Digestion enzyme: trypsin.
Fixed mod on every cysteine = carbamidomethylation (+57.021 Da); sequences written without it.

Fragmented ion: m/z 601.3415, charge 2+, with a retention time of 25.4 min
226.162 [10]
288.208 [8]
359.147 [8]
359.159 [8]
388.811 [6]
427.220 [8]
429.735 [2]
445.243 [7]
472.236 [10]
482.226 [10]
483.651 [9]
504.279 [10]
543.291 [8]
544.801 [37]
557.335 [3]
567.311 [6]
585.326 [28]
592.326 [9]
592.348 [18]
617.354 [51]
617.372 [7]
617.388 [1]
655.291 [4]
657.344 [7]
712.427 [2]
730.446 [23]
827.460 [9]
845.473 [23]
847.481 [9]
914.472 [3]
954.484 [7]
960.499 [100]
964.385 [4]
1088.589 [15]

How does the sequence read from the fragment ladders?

Converting the precursor at m/z 601.3415 (2+) to neutral mass gives 1200.668 Da.

y series read C-terminus first; origin at water plus a proton (19.018):
y2 288.208: +269.190 = a gap that could be L/I + R
y4 504.279: +216.071 = a gap that could be D + T, or E + S
y5 617.354: +113.075 = L/I
y6 730.446: +113.092 = L/I
y7 845.473: +115.027 = D
y8 960.499: +115.026 = D
y9 1088.589: +128.090 = K
MH+ minus the last y ion: 113.09 = L/I

b series from the N-terminal end, starting value H+ (1.007):
b? 472.236: +471.229 = a gap, left open
b? 585.326: +113.090 = L/I
b? 914.472: +329.146 = a gap, left open
From the final b ion to the full peptide (MH+, water subtracted): 269.19 = a gap that could be L/I + R

These steps get as far as LKDDLL<gap 216.071><gap 269.190>, leaving the gaps open. Any L could be I.

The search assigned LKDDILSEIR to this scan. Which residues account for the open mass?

216.071: SE, 216.075 by calculation
269.190: IR, 269.185 by calculation
Total: 1200.671 Da calculated, 1200.668 Da from the precursor.

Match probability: 99%
Explained peaks: 288.208 -> y2, 359.159 -> internal KDD, 472.236 -> b4, 504.279 -> y4, 544.801 -> y9²⁺, 567.311 -> b5-H2O, 585.326 -> b5, 592.348 -> parent-H2O²⁺, 617.354 -> y5, 712.427 -> y6-H2O, 730.446 -> y6, 827.460 -> y7-H2O, 845.473 -> y7, 914.472 -> b8, 960.499 -> y8, 1088.589 -> y9